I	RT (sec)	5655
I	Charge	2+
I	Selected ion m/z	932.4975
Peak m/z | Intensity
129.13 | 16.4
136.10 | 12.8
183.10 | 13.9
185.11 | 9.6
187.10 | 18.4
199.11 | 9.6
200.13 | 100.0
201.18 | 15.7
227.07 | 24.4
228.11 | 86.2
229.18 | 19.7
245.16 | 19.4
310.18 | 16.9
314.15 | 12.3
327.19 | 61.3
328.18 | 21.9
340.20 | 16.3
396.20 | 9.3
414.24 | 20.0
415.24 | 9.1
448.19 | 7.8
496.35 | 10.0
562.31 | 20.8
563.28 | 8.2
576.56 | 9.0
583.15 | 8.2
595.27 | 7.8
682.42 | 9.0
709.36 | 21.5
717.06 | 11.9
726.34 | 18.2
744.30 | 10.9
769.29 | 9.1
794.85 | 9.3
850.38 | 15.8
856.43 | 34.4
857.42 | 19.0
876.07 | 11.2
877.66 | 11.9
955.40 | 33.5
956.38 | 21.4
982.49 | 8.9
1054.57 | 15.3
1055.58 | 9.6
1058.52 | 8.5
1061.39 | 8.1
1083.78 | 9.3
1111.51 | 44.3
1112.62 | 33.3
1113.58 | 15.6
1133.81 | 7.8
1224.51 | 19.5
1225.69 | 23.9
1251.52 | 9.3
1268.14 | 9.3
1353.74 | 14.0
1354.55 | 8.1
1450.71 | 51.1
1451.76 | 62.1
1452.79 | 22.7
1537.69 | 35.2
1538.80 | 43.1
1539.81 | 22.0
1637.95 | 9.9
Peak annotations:
m/z 448.19: y_4
m/z 562.31: y_5 +N
m/z 709.36: y_6 +F
m/z 856.43: y_7 +F
m/z 955.40: y_8 +V
m/z 1054.57: y_9 +V
m/z 1111.51: y_10 +G
m/z 1224.51: y_11 +L
m/z 1353.74: y_12 +E
m/z 1450.71: y_13 +P
m/z 726.34: y_13++
m/z 1537.69: y_14 +S
m/z 769.29: y_14++
m/z 228.11: b_2 +NL
m/z 327.19: b_3 +V
m/z 414.24: b_4 +S
m/z 129.13: y_1-H2O
m/z 717.06: y_13-H2O++
m/z 310.18: b_3-NH3
m/z 396.20: b_4-H2O
m/z 200.13: a_2
m/z 563.28: y_5 isotope
m/z 857.42: y_7 isotope
m/z 956.38: y_8 isotope
m/z 1055.58: y_9 isotope
m/z 1112.62: y_10 isotope
m/z 1354.55: y_12 isotope
Top hit: NLVSPELGVVFFNTAEK, 0.99
PTMs: none
Calculated monoisotopic mass: 1862.9778 Da
Precursor error: +1.4 ppm
Backbone bonds with an ion: 12 of 16
Observed mass: 1862.980 Da
Stretches of unproven order: N1-L2, T14-K17

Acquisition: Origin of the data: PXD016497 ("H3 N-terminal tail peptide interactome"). organism=Xenopus laevis. Protease used: trypsin. MS/MS on Orbitrap Fusion, fragmentation by HCD. Low-resolution MS/MS; allow 0.5 m/z on fragment masses.